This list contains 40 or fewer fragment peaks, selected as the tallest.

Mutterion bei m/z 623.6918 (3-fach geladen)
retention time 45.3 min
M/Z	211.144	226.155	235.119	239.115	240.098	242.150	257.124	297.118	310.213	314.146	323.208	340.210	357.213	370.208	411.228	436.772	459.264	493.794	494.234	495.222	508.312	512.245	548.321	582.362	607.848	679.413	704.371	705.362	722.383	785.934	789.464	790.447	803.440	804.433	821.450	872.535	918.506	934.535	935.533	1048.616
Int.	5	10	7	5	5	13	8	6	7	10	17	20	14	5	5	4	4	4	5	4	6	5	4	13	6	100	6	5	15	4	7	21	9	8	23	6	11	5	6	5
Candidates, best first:
1) QGQPTPLVIQQPPKPGAL, probability 90%
Chemical formula: C85H141N23O24
Theoretical neutral mass: 1868.0520 Da
Mass error: +0.8 ppm
Matched intensity: 86%
Organism: Homo sapiens
Fragment annotation: y4 at 357.21; y6 at 582.36; y7 at 679.41; y7++ at 340.21; y9 at 935.53; y10 at 1048.62; b3 at 314.15; b5 at 512.25; b7 at 722.38; b8 at 821.45; b9 at 934.54; y3-H2O at 242.15; y8-NH3 at 790.45; y9-NH3 at 918.51; b3-NH3 at 297.12; b5-H2O at 494.23; b5-NH3 at 495.22; b7-H2O at 704.37; b7-NH3 at 705.36; b8-H2O at 803.44; b8-NH3 at 804.43; internal PL at 211.14; internal PK at 226.16; internal QQ at 257.12; internal PLV at 310.21; internal PPK at 323.21; internal IQQ at 370.21; internal PTPLV at 508.31; internal PPKPGA at 548.32

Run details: The sample was taken from Homo sapiens. Fragmentation method: HCD.